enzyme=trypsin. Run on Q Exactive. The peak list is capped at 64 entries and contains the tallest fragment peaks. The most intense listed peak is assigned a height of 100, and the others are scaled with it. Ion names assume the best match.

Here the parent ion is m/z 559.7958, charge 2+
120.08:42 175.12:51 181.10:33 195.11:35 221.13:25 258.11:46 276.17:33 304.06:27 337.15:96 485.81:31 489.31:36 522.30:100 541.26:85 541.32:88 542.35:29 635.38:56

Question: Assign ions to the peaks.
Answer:
ion	m/z
F immonium	120.08
y1	175.12
int(QE)	258.11
y2	276.17
b3-H2O	337.15
y4	522.30
y5	635.38

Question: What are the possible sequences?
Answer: EPQELFVTR
Certainty: 0.99

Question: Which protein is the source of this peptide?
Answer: Alpha-1,2-mannosidase, putative (AFUB_090260, B0YCI0, Aspergillus fumigatus), residues 245 to 253.

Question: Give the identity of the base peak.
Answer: The signal at m/z 522.30 corresponds to y4, namely the last 4 residues (FVTR), charge 1+.

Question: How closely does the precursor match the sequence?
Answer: m/z (calc) = 559.7957; error = +0.2 ppm.